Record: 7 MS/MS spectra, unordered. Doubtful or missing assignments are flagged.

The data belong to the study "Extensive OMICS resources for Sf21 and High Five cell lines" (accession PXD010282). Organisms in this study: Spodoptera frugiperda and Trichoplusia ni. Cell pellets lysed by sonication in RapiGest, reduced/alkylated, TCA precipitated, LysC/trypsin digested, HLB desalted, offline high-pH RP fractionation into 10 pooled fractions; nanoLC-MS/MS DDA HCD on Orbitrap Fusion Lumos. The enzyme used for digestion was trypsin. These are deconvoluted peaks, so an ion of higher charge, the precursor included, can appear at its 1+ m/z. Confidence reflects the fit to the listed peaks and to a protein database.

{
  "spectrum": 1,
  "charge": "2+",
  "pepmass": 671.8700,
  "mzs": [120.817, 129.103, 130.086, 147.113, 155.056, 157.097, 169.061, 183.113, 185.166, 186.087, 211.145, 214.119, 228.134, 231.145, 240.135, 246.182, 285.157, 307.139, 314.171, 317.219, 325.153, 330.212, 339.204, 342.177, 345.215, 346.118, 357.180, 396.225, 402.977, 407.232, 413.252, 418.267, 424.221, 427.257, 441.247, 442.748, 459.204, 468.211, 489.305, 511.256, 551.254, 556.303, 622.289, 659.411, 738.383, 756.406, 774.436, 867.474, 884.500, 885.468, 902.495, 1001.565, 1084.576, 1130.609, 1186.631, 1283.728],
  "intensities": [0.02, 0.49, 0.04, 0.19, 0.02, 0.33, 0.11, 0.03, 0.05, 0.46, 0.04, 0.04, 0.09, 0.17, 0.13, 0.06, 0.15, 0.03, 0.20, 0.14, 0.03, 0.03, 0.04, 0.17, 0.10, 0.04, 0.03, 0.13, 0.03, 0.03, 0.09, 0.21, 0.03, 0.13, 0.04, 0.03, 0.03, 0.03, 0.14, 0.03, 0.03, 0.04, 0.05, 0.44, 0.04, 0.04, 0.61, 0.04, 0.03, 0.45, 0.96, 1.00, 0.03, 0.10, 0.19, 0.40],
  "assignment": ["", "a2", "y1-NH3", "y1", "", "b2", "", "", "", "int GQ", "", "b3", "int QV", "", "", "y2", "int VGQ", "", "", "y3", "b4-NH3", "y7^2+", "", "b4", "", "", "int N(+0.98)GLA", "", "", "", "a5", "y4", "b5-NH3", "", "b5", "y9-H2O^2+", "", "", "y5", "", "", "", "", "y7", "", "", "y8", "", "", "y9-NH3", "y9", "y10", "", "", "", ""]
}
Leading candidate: GVGQVQN(+0.98)GLATAVK [high]
PTMs: deamidation on N7; Intensity explained: 73%; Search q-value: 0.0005

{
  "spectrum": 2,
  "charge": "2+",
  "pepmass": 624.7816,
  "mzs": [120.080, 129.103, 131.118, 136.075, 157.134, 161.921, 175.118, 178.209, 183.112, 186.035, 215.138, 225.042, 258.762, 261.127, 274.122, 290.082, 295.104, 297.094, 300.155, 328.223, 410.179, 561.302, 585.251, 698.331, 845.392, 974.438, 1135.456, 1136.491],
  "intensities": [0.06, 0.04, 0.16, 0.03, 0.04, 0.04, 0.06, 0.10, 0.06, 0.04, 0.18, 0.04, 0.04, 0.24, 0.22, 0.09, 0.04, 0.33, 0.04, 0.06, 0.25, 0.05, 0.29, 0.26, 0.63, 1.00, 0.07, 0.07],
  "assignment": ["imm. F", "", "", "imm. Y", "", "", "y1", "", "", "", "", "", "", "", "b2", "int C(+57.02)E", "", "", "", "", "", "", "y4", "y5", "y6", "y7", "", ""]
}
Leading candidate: LC(+57.02)EFLSC(+57.02)YR selected as M+1 [high]
PTMs: carbamidomethylation on C2 and carbamidomethylation on C7; Intensity explained: 58%; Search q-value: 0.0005

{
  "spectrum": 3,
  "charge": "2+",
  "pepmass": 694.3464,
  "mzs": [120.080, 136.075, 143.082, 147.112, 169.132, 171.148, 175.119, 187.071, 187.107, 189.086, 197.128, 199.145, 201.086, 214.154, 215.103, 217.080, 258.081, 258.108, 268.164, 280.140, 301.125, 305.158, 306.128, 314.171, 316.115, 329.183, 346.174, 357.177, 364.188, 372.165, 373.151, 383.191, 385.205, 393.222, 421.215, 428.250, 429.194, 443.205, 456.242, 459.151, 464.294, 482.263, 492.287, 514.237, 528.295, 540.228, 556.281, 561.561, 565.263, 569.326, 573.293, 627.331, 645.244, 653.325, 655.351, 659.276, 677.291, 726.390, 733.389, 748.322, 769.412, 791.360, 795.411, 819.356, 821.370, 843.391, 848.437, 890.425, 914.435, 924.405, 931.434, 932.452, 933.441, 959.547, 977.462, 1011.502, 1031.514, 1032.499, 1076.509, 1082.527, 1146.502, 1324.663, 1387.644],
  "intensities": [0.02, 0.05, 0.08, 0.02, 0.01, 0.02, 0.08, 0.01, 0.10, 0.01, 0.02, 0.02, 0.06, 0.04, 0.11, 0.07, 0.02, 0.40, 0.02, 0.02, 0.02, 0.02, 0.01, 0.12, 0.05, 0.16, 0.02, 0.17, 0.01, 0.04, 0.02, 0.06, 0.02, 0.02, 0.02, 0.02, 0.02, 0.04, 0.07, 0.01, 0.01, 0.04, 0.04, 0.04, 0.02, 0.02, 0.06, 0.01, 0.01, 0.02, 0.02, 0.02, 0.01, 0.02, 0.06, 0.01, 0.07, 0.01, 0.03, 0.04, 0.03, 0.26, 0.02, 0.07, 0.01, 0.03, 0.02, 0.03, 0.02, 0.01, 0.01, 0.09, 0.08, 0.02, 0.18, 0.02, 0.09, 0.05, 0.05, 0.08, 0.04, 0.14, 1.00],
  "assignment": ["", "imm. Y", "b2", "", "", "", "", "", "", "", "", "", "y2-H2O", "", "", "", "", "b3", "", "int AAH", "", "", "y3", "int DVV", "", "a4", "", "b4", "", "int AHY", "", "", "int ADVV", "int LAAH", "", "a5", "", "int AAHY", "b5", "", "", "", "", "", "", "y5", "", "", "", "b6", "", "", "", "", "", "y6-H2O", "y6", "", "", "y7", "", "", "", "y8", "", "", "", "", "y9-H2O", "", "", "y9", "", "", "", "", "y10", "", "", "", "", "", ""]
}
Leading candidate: AADVVLAAHYASEA [high]
PTMs: none; Intensity explained: 34%; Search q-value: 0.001

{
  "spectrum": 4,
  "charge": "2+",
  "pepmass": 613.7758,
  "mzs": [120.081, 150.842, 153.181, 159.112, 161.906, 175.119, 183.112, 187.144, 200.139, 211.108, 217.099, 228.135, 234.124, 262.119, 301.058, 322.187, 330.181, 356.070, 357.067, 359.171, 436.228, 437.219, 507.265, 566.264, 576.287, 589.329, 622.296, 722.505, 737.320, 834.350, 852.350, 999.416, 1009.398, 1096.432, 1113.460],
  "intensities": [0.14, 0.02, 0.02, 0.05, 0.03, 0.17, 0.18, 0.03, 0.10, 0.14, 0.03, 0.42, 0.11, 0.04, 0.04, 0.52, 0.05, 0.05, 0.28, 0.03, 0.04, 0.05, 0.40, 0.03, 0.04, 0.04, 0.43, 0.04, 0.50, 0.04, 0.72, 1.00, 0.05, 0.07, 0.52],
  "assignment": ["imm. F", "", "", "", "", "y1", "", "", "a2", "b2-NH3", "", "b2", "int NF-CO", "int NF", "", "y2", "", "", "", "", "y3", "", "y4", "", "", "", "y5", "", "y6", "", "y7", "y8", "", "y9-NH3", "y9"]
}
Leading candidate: INFDDN(+0.98)ANFR [fairly high]; alternatively INFDDNAN(+0.98)FR [very low]
The peaks do not settle the modification site.
PTMs: deamidation on N6; Intensity explained: 83%; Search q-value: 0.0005

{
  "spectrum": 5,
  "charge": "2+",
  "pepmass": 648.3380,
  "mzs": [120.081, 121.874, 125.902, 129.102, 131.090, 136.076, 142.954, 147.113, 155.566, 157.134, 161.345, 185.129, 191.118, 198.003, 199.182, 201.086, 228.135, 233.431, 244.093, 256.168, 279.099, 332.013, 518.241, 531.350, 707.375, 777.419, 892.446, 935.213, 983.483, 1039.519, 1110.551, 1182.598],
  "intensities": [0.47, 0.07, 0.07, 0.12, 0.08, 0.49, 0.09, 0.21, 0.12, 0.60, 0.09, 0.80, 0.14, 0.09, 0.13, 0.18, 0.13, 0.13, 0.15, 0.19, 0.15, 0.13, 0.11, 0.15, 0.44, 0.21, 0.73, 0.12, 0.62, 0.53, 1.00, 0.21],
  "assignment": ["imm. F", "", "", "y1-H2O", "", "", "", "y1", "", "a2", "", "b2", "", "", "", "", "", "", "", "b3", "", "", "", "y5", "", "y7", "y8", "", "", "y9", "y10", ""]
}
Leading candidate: IAAFDMDGTIIK selected as M+1 [low]; alternatively IAAFDMDGTLIK selected as M+1 [low]
The I/L forms fit the peaks equally well.

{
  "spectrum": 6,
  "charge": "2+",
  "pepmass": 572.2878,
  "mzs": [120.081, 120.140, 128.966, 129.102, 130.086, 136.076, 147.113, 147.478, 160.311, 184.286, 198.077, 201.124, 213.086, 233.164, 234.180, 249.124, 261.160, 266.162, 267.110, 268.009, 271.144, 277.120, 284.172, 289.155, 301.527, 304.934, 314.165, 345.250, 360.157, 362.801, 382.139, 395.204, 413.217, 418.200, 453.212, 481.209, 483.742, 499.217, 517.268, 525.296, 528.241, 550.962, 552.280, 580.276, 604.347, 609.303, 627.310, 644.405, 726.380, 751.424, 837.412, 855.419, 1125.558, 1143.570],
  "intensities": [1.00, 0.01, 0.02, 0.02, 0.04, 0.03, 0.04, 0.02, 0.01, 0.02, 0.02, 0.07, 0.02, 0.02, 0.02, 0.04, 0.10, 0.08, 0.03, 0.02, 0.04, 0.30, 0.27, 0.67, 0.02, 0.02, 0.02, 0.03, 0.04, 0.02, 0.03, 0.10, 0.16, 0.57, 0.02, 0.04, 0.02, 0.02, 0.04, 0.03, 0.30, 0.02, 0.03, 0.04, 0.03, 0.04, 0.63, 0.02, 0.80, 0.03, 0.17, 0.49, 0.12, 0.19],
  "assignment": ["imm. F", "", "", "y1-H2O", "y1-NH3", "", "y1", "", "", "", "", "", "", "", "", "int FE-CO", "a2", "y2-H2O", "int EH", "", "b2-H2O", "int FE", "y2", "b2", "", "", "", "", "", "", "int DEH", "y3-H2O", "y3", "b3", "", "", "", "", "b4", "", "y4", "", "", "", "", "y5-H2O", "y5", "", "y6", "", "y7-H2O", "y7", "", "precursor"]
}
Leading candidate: (+27.99)-LFEVVDEHK [fairly high]
PTMs: formylation on the N-terminus; Intensity explained: 88%; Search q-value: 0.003

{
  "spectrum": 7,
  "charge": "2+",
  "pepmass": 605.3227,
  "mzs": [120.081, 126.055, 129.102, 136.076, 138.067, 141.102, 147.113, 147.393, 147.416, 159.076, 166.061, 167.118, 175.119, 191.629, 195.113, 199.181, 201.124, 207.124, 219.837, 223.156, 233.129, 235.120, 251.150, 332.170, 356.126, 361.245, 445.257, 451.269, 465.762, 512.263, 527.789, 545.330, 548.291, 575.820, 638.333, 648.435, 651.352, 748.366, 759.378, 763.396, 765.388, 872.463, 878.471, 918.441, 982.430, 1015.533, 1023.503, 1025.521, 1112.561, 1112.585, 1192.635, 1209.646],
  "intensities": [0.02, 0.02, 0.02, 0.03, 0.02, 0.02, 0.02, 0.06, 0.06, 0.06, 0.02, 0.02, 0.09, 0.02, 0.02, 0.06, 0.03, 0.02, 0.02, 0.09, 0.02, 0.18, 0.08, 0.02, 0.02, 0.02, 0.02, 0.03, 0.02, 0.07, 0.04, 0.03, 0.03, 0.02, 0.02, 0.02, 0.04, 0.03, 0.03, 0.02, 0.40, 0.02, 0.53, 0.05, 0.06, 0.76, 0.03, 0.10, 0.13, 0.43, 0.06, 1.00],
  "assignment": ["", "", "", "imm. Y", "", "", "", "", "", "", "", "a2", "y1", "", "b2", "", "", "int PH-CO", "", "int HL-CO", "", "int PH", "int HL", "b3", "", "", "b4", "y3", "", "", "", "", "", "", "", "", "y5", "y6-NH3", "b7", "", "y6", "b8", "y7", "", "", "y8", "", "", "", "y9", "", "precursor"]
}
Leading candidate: PPHLNAEIYR [high]
PTMs: none; Intensity explained: 76%; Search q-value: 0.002